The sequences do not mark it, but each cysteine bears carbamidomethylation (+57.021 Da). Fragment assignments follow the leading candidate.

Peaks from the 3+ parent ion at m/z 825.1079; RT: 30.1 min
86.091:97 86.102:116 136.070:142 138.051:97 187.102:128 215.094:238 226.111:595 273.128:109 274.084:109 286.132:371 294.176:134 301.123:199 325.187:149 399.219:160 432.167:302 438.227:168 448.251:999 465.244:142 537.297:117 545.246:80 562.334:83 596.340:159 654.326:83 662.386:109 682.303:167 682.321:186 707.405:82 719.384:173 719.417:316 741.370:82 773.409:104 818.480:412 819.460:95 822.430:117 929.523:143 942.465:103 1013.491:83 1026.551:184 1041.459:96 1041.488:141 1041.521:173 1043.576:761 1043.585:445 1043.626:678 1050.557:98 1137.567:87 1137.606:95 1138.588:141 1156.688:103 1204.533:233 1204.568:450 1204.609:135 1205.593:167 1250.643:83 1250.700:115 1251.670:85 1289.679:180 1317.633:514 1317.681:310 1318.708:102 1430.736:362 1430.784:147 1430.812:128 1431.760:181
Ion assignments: {"y_4": 448.251, "b_10": 1317.633, "b_9": 1204.568, "y_10": 1043.585, "y_8": 818.480, "b_11": 1430.736, "y_7": 719.417, "b_3": 432.167, "b_2": 301.123, "b_5": 682.321, "y_10-NH3": 1026.551, "b_11 isotope": 1431.760, "PQVGTL internal": 596.340, "PQV internal": 325.187, "y_9-NH3": 929.523, "y_9-NH3++": 465.244, "b_8": 1041.488, "y_2": 294.176, "y_6": 662.386, "a_2": 273.128, "y_11": 1156.688, "b_7": 942.465, "precursor-NH3+++": 819.460, "a_5": 654.326, "a_8": 1013.491, "b_4": 545.246}
What it could be:
1) NWMIHPYVYLIPQVGTLPGFK, 99%
Mods: none
Chemical formula: C121H177N27O27S
Calculated mass: 2472.3028 Da
Intensity explained: 47%
Cleavages seen: 14 of 20
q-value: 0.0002
Protein: Outer membrane beta-barrel protein HofC (hofC, A0A0T6M6C4)
Species: Helicobacter pylori
Measured neutral mass: 2472.302 Da
Residues the ladder does not order: N1-W2, P6-Y7, P12-Q13, T16-L17, P18-G19, F20-K21

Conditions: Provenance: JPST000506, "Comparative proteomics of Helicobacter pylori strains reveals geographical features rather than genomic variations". Sample conditions: organism: Helicobacter pylori. Digestion of the proteins employed trypsin.